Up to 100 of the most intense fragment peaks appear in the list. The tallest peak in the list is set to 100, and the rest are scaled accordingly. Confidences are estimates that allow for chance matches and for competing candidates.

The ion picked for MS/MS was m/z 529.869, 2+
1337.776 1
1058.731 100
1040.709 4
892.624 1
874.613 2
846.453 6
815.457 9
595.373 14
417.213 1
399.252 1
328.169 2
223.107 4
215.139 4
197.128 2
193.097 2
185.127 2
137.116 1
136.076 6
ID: R(+10)VLGLVLLR(+10) (possible)
Neutral mass: 1057.723 Da
Peak annotations: y1 = 185.127; b8 = 874.613; y8 = 892.624; prec = 1058.731

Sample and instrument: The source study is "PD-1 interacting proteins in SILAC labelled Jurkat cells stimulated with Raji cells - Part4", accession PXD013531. Taxonomy: Homo sapiens. Sample details: strain: Jurkat T cells with heavy-labelled Raji B cells; material: PD-1-OST affinity-purified complexes from cell lysate; extract: Strep-Tactin affinity purification. Digestion protease: trypsin. The spectra were recorded on Orbitrap Fusion Lumos. Fragment m/z values are singly charged equivalents where a charge could be assigned, and as recorded otherwise.